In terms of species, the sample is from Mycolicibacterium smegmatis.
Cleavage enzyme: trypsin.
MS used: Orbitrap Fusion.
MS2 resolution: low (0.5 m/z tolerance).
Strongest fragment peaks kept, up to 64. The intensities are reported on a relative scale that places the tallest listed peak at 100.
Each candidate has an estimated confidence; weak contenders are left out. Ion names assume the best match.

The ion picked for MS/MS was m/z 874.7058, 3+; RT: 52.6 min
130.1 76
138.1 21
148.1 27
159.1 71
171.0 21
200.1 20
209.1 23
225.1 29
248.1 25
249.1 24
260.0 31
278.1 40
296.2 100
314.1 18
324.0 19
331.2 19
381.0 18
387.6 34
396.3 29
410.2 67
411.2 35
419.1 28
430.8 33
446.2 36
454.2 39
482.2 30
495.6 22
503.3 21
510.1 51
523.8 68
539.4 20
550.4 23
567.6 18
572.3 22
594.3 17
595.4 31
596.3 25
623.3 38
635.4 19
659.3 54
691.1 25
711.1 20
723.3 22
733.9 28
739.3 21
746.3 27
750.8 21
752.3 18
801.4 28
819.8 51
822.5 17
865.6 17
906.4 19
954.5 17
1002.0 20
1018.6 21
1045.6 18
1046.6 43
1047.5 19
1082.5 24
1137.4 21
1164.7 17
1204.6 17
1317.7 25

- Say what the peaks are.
  148.1 = y1 +E | 249.1 = y2 +T | 659.3 = y6 | 296.2 = b3 +ASH | 482.2 = b4 +W | 595.4 = b5 +L | 410.2 = b7^2+ +SH | 446.2 = b8^2+ +A | 1018.6 = b9 +Q | 510.1 = b9^2+ | 1204.6 = b10 +W | 711.1 = b12^2+ +TD | 130.1 = y1-18 | 278.1 = b3-18 | 801.4 = b7-18 | 454.2 = a4

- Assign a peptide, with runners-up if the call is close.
  ASHWLSHAQWTDNWNEHGTDTE
Probability correct: 0.99